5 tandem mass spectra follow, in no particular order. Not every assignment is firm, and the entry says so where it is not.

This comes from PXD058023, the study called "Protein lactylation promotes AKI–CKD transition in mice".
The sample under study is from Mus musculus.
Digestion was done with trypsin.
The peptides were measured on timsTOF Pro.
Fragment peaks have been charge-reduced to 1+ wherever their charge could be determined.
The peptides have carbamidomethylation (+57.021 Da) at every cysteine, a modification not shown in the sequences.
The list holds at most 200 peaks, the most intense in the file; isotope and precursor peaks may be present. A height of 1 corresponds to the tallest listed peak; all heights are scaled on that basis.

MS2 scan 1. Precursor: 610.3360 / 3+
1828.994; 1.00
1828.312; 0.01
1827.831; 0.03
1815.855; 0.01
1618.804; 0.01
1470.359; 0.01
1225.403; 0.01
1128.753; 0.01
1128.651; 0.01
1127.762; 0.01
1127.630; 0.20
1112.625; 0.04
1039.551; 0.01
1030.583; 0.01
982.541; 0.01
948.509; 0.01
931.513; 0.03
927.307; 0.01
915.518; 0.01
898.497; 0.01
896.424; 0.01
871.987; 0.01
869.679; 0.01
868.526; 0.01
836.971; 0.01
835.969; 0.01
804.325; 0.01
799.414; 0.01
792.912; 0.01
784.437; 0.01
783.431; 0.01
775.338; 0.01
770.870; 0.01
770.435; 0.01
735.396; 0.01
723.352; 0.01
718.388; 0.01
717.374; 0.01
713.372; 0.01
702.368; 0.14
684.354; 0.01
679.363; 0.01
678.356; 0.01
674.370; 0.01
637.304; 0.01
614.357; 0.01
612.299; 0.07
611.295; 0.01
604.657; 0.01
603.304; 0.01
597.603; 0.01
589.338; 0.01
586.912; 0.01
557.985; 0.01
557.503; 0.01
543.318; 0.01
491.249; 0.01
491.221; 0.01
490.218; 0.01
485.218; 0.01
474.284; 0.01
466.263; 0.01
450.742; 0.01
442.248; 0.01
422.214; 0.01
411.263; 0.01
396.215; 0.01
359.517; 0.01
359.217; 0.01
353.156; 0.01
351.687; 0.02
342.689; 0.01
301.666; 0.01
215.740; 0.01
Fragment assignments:
mz,ion
1828.994,prec
1127.630,y9
702.368,b7
1112.625,b10
931.513,y7
351.687,b7²⁺
604.657,prec-NH3³⁺
898.497,b9
799.414,b8
466.263,y7²⁺
717.374,y6
674.370,a7
684.354,b7-H2O
411.263,internal-PVK[hydroxyisobutyryl]
353.156,b4
1030.583,y8
603.304,b6
835.969,y14²⁺
490.218,b5
342.689,b7-H2O²⁺
678.356,b12²⁺
784.437,b14²⁺
Plausible peptides:
- SAGHHLVPVK[hydroxyisobutyryl]ENLVDK | 0.40

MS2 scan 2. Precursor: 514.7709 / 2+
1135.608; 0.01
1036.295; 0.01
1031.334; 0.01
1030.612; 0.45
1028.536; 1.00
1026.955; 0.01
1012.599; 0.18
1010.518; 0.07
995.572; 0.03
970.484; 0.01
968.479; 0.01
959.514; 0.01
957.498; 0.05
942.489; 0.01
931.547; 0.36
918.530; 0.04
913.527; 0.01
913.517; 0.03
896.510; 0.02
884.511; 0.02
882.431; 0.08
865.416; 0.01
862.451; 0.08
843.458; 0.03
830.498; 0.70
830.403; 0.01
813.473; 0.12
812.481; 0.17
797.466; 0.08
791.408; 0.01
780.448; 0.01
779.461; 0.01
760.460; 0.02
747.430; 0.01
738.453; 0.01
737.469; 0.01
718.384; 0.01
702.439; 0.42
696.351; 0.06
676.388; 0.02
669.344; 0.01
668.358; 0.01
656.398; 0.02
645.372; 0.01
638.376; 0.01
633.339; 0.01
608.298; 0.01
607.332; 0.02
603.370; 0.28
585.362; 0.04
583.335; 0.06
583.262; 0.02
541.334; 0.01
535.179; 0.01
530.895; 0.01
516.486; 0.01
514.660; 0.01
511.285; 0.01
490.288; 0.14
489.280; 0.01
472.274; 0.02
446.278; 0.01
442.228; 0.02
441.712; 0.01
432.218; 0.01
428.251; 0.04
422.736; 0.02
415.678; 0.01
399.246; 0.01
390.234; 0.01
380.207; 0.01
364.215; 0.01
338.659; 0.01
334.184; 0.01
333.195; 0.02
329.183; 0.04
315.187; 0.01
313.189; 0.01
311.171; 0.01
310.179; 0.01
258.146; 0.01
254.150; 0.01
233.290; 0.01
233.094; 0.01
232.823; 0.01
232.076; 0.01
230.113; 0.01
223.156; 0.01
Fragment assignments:
mz,ion
1028.536,prec
797.466,y5
882.431,b6
696.351,b5
583.335,y4
957.498,y6
583.262,b4
333.195,y2
668.358,a5
780.448,y5-NH3
232.076,b2
441.712,b6²⁺
446.278,y3
Plausible peptides:
- ACK[hydroxyisobutyryl]HLWK | 0.40

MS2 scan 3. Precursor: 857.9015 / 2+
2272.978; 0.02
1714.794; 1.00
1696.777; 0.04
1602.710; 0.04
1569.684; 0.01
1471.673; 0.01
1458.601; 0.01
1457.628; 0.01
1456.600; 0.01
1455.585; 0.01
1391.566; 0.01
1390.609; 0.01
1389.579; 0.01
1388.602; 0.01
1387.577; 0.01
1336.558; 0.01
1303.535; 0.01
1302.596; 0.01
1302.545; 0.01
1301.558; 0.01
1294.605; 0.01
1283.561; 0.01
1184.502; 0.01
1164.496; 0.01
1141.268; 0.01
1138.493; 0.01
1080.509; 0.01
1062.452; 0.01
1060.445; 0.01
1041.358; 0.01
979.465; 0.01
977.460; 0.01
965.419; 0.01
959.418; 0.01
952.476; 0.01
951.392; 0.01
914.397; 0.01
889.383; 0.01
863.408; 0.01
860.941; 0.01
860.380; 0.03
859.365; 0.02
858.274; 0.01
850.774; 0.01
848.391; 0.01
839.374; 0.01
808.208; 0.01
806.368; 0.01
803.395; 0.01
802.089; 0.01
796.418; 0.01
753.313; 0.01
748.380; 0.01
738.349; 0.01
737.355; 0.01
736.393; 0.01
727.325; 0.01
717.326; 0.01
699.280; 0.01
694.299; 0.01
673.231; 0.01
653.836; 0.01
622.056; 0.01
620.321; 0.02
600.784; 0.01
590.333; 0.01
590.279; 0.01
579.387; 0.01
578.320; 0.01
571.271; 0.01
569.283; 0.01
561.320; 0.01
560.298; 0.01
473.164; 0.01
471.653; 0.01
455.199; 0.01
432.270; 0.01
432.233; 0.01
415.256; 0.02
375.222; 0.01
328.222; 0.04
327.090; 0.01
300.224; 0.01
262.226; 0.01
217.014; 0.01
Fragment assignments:
mz,ion
1714.794,prec
328.222,b2
415.256,b3
620.321,y6
748.380,y7
1387.577,y12
300.224,a2
578.320,b4
863.408,y8
375.222,y3
977.460,y9
738.349,b5
694.299,y12²⁺
1164.496,b9-H2O
1283.561,b10
Plausible peptides:
- LK[hydroxyisobutyryl]SYCNDQSTGDIK | 0.40

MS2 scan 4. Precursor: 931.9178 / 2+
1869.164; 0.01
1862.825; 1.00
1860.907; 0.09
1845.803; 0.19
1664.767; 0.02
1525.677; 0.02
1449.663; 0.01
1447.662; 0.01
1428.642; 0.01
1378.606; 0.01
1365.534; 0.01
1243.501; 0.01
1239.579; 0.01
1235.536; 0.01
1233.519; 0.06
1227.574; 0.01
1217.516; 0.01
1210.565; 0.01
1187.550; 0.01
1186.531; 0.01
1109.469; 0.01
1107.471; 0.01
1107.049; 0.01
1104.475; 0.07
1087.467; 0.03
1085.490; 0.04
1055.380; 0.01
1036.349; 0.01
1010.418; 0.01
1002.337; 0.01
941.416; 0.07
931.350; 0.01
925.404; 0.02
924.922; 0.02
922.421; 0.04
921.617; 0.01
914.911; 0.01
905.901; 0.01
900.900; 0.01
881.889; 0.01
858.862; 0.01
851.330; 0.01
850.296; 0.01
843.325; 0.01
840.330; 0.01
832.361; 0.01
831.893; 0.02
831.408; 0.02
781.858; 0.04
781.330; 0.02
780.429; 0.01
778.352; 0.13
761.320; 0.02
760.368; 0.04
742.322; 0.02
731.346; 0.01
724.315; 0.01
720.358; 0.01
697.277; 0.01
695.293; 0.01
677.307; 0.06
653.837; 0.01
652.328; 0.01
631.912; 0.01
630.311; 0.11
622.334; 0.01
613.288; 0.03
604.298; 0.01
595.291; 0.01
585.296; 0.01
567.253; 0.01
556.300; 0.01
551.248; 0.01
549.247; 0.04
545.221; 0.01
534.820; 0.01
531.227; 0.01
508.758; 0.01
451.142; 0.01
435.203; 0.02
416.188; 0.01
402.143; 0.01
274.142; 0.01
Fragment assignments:
mz,ion
1862.825,prec
778.352,y6
630.311,b5
1104.475,y8
941.416,y7
1233.519,y9
677.307,y5
549.247,y4
1085.490,b8
922.421,b7
1087.467,y8-NH3
613.288,b5-NH3
742.322,b6-NH3
435.203,y3
761.320,y6-NH3
274.142,a3
531.227,y4-H2O
1186.531,b9
1447.662,y10
1428.642,b11
Plausible peptides:
- SDVNK[hydroxyisobutyryl]EYYTQNMER | 0.90
Calculated monoisotopic mass: 1861.8152 Da | Error: +3.1 ppm | Explained intensity: 66% | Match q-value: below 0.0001

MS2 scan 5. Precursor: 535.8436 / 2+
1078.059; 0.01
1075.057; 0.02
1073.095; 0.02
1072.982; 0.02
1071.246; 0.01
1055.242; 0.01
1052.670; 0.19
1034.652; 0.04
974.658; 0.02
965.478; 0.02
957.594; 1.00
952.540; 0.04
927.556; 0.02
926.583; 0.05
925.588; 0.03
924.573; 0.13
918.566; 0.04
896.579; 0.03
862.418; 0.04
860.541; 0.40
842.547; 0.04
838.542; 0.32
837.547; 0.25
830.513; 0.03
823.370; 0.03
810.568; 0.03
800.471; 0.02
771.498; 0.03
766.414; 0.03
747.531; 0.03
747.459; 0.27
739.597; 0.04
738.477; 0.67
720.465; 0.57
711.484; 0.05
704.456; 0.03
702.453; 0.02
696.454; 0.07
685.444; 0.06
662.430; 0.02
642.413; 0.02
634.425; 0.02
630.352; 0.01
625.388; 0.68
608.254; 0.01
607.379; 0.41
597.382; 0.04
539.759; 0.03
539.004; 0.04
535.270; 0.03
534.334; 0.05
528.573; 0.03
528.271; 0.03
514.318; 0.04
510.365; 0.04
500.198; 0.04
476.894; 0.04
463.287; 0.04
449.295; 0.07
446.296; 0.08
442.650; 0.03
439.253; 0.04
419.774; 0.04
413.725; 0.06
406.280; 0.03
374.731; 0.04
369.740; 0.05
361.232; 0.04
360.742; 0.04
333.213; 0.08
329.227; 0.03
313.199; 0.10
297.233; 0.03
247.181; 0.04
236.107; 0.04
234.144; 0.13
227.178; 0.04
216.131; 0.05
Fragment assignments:
mz,ion
957.594,y8
738.477,b6
720.465,b6-H2O
837.547,b7
234.144,y2
924.573,b8
333.213,y3
216.131,y2-H2O
369.740,b6²⁺
227.178,b2
361.232,b6-NH3²⁺
360.742,b6-H2O²⁺
896.579,a8
Plausible peptides:
- LLK[hydroxyisobutyryl]SLPVSK | 0.25
- LLRKQVWK | 0.10
- LLKSLPVSK[hydroxyisobutyryl] | 0.05